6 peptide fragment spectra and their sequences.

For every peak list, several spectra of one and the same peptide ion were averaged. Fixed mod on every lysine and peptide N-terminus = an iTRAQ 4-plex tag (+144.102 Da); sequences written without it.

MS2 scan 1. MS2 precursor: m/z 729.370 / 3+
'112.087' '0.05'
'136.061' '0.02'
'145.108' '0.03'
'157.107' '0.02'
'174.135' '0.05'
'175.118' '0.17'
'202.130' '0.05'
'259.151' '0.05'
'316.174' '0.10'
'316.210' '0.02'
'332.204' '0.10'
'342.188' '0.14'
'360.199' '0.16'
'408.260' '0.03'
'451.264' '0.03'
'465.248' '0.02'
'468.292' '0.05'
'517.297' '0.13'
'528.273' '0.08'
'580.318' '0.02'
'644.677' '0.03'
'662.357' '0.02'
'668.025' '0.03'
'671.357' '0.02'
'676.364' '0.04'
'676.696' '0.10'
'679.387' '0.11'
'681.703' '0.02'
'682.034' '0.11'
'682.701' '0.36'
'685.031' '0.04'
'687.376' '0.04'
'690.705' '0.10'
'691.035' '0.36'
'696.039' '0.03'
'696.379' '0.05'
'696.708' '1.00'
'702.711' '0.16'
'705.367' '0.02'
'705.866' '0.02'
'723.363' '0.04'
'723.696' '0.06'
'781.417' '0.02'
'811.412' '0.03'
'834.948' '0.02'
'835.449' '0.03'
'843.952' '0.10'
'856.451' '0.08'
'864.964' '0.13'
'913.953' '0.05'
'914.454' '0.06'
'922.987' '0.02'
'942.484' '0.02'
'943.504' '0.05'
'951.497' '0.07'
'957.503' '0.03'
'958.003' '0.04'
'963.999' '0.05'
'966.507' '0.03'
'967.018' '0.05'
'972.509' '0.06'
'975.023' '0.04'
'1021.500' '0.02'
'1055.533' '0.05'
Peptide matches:
1. GGTPAGSTRGS(ph)PTRPNPPVR (prob. 85%)
2. other (prob. 15%)
Modifications: phosphorylation on S11 | Backbone bonds with an ion: 8 of 19 | Order taken from the database: P4-R9, G10-S11, P12-R14, P15-N16, P17-V19
Ions assigned: 112.087 [imm R-NH3], 145.108 [tag ion], 157.107 [y1-H2O], 174.135 [a1], 175.118 [y1], 202.130 [b1], 259.151 [b2], 332.204 [a3], 342.188 [b3-H2O], 360.199 [b3], 451.264 [y4-NH3], 465.248 [b9 2+], 468.292 [y4], 517.297 [y9 2+], 580.318 [y11-H3PO4 2+], 662.357 [y6-NH3], 679.387 [y6], 696.708 [prec-H3PO4 3+], 705.367 [b14-H3PO4 2+], 705.866 [b14-H3PO4 2+ isotope], 723.363 [prec-H2O 3+], 723.696 [prec-NH3 3+], 864.964 [y17-H3PO4 2+], 913.953 [y17 2+], 914.454 [y17 2+ isotope], 957.503 [b19-H3PO4 2+], 958.003 [b19-H3PO4 2+ isotope], 1055.533 [b11-H3PO4]

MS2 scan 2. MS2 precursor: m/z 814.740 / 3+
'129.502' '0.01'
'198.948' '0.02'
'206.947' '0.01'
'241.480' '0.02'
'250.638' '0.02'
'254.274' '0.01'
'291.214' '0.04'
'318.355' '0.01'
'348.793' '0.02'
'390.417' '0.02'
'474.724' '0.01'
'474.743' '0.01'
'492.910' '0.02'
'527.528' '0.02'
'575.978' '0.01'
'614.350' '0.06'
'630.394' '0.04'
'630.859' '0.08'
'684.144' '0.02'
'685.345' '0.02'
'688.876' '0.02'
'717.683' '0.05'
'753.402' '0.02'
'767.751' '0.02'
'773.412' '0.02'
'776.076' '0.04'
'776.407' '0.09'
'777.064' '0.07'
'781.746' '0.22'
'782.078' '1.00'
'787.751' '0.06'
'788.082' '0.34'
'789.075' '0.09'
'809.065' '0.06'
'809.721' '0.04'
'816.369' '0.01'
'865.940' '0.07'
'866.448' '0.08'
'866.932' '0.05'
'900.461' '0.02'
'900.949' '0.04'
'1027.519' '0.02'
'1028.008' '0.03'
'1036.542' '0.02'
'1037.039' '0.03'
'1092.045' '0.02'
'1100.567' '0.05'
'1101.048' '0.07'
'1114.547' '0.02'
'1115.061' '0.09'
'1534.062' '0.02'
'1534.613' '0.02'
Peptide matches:
1. FPRS(ph)PEEDQQAFRPLEK (prob. 90%)
Modifications: phosphorylation on S4 | Backbone bonds with an ion: 5 of 16 | Order taken from the database: P2-S4, P5-D8, Q9-R13, P14-E16
Ions assigned: 291.214 [y1], 614.350 [b4-H3PO4], 630.394 [y4], 630.859 [y9 2+], 717.683 [y16 3+], 782.078 [prec-H3PO4 3+], 809.065 [prec-NH3 3+], 865.940 [y13 2+], 866.448 [y13 2+ isotope], 900.461 [y14-H3PO4 2+], 900.949 [y14-H3PO4 2+ isotope]

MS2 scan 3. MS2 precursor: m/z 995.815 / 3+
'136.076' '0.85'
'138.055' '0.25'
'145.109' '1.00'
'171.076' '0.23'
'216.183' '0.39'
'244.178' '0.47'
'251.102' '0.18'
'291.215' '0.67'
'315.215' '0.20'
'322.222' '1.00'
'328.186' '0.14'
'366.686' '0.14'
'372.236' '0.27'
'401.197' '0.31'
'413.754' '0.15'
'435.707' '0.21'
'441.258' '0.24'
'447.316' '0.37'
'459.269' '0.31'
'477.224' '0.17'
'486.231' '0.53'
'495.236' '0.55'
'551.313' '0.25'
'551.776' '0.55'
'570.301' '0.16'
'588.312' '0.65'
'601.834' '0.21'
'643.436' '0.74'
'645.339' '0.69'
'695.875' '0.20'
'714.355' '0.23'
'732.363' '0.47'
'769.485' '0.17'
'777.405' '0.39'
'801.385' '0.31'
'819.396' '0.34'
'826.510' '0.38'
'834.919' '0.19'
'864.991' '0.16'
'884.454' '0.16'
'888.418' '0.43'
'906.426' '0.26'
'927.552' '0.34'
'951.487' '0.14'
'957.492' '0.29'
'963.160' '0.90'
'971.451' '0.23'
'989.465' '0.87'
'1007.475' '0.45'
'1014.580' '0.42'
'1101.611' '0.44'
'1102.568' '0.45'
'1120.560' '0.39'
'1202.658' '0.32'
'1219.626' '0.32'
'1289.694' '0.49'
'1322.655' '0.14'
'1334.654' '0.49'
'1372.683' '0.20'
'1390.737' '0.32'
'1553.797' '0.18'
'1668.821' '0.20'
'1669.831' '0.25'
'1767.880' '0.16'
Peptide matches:
1. VAGSEGSSSTLVDYTSTSSTGGS(ph)PVRK (prob. 99%)
Modifications: phosphorylation on S23 | Backbone bonds with an ion: 15 of 26 | Order taken from the database: G6-S7, Y14-S23, P24-V25
Ions assigned: 136.076 [imm Y], 145.109 [tag ion], 216.183 [a1], 244.178 [b1], 291.215 [y1], 315.215 [b2], 322.222 [y4 2+], 328.186 [int. LVD], 372.236 [b3], 413.754 [y7-H3PO4 2+], 441.258 [b4-H2O], 447.316 [y2], 459.269 [b4], 551.313 [y10-H3PO4 2+], 570.301 [b5-H2O], 588.312 [b5], 601.834 [y11-H3PO4 2+], 643.436 [y4], 695.875 [y13-H3PO4 2+], 714.355 [b7-H2O], 732.363 [b7], 769.485 [y6-H3PO4], 777.405 [y14-H3PO4 2+], 801.385 [b8-H2O], 819.396 [b8], 834.919 [y15-H3PO4 2+], 884.454 [y16-H3PO4 2+], 888.418 [b9-H2O], 906.426 [b9], 927.552 [y8-H3PO4], 963.160 [prec-H3PO4 3+], 989.465 [b10-H2O], 1007.475 [b10], 1014.580 [y9-H3PO4], 1101.611 [y10-H3PO4], 1120.560 [b11], 1202.658 [y11-H3PO4], 1219.626 [b12], 1289.694 [y12-H3PO4], 1322.655 [y26-H3PO4 2+], 1334.654 [b13], 1390.737 [y13-H3PO4], 1553.797 [y14-H3PO4], 1668.821 [y15-H3PO4], 1669.831 [y15-H3PO4 isotope]

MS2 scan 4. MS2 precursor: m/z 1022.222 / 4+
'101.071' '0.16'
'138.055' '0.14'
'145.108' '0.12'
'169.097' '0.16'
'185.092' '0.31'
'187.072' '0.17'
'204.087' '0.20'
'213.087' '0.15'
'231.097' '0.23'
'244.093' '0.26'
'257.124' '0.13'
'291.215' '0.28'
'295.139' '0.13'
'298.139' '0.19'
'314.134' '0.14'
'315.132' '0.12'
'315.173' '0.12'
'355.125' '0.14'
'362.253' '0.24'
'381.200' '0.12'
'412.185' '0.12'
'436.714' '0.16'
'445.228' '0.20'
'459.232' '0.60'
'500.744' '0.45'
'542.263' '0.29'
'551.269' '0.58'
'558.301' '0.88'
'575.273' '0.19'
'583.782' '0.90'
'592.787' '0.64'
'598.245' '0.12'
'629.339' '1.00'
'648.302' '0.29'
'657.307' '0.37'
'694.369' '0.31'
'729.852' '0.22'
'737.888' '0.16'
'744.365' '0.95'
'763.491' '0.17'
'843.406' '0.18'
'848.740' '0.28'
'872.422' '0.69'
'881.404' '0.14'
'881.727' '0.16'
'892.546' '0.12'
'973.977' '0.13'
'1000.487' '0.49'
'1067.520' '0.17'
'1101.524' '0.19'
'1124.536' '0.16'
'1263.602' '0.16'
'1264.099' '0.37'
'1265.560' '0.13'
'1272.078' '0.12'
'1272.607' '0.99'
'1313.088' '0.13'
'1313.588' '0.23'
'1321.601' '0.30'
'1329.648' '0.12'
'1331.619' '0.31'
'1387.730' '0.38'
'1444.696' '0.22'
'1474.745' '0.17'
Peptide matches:
1. QADVADQQTTELPAENGETENQSPAS(ph)EEEKEAK (prob. 90%)
2. QADVADQQTTELPAENGETENQS(ph)PASEEEKEAK (prob. 5%)
Modifications: phosphorylation on S26 | Backbone bonds with an ion: 13 of 32 | Order taken from the database: Q1-D3, T10-E11, P13-E28, K30-E31
Ions assigned (first sequence): 101.071 [imm Q], 145.108 [tag ion], 169.097 [int. PA], 185.092 [int. SP], 187.072 [int. AD], 213.087 [int. TE-H2O], 231.097 [int. TE], 244.093 [int. DQ], 257.124 [int. QQ], 291.215 [y1], 298.139 [int. PAE], 315.132 [int. ADQ], 362.253 [y2], 412.185 [int. PAEN], 445.228 [int. TTEL], 459.232 [b3], 558.301 [b4], 598.245 [int. PAENGE], 629.339 [b5], 694.369 [y10-H3PO4 2+], 737.888 [y11-H3PO4 2+], 744.365 [b6], 763.491 [y4], 872.422 [b7], 881.404 [y21 3+], 881.727 [y21 3+ isotope], 892.546 [y5], 973.977 [y15-H3PO4 2+], 1000.487 [b8], 1101.524 [b9], 1272.607 [y21-H3PO4 2+], 1313.088 [y21-NH3 2+], 1313.588 [y21-NH3 2+ isotope], 1321.601 [y21 2+], 1331.619 [b11], 1387.730 [y10-H3PO4], 1444.696 [b12]

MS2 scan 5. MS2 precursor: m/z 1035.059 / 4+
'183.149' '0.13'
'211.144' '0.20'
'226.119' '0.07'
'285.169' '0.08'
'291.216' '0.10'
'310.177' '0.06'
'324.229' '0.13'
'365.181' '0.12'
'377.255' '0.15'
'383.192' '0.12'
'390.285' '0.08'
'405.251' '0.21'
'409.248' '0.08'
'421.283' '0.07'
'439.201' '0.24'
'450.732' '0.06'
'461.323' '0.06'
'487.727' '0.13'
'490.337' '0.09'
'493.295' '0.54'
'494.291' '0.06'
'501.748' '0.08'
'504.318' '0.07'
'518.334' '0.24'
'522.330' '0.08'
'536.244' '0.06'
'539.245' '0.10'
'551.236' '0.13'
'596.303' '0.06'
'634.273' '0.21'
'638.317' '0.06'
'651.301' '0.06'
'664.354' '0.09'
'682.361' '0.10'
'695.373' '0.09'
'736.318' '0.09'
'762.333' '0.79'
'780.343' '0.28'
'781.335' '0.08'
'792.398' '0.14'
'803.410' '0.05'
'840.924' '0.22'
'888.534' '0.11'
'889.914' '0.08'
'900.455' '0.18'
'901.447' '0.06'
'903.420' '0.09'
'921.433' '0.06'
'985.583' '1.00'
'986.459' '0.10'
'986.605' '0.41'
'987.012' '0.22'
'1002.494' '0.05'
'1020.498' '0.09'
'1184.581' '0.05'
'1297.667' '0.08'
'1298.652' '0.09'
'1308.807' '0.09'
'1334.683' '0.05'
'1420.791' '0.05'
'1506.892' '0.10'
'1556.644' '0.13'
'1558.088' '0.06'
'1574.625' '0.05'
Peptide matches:
1. AS(ph)PATQPPPLLPPSTPGPDATVVGSAPTPLLPPSATAAVK (prob. 90%)
Modifications: phosphorylation on S2 | Backbone bonds with an ion: 11 of 39 | Order taken from the database: A1-A4, T5-Q6, P7-L10, P12-A26, P27-T28, P29-L31, P33-A37
Ions assigned: 183.149 [int. PL-CO], 211.144 [int. PL], 226.119 [int. QP], 285.169 [b2-H3PO4], 291.216 [y1], 324.229 [int. PLL], 383.192 [int. PPST], 390.285 [y2], 405.251 [int. PPPL], 409.248 [int. PTPL], 421.283 [int. PPLL], 461.323 [y3], 493.295 [y9 2+], 518.334 [int. PPPLL], 522.330 [int. PTPLL], 539.245 [int. PGPDAT], 551.236 [b4], 634.273 [b5-H2O], 682.361 [b6-H3PO4], 762.333 [b6-H2O], 780.343 [b6], 781.335 [b6 isotope], 888.534 [y8], 985.583 [y9], 1184.581 [b10], 1297.667 [b11], 1298.652 [b11 isotope], 1308.807 [y12], 1420.791 [y29 2+], 1506.892 [y14]

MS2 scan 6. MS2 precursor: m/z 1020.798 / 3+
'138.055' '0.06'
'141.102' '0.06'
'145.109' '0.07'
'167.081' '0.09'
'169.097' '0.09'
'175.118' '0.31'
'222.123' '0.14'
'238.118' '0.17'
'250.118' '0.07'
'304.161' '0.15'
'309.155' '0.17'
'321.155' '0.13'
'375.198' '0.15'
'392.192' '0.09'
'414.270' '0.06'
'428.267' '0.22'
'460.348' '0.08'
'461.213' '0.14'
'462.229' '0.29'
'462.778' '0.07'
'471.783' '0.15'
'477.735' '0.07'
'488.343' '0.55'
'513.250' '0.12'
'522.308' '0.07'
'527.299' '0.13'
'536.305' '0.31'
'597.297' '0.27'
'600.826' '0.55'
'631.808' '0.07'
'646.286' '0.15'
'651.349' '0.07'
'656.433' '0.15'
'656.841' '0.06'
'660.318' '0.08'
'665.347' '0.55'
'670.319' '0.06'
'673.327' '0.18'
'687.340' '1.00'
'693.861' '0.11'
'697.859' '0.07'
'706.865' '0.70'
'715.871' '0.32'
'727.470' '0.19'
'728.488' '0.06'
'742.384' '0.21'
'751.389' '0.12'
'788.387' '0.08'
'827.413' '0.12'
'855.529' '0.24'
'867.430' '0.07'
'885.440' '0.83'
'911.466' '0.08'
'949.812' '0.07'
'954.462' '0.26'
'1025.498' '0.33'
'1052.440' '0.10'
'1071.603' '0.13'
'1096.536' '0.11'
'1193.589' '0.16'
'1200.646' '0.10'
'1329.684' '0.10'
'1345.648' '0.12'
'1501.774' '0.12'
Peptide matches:
1. AKPAAQSEEETATS(ph)PAAS(ph)PTPQSAER (prob. 95%)
Modifications: phosphorylation on S14 and phosphorylation on S18 | Backbone bonds with an ion: 19 of 25 | Order taken from the database: A1-K2, P3-A4, T13-S14, P15-A17, P21-Q22
Ions assigned: 141.102 [int. PA-CO], 145.109 [tag ion], 169.097 [int. PA], 175.118 [y1], 304.161 [y2], 375.198 [y3], 428.267 [b6 2+], 460.348 [a2], 462.229 [y4], 462.778 [b7-H2O 2+], 471.783 [b7 2+], 477.735 [y9-H3PO4 2+], 488.343 [b2], 513.250 [y10-H3PO4 2+], 527.299 [b8-H2O 2+], 536.305 [b8 2+], 597.297 [y12-H3PO4 2+], 600.826 [b9 2+], 646.286 [y12 2+], 656.433 [b4], 665.347 [b10 2+], 670.319 [y6-NH3], 687.340 [y6], 706.865 [b11-H2O 2+], 715.871 [b11 2+], 727.470 [b5], 742.384 [b12-H2O 2+], 751.389 [b12 2+], 788.387 [y7], 855.529 [b6], 867.430 [y8-H2O], 885.440 [y8], 954.462 [y9-H3PO4], 1025.498 [y10-H3PO4], 1052.440 [y9], 1071.603 [b8], 1096.536 [y11-H3PO4], 1193.589 [y12-H3PO4], 1200.646 [b9], 1329.684 [b10], 1501.774 [b12]

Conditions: The sample originates from Mus musculus. MS2 fragmentation method: HCD.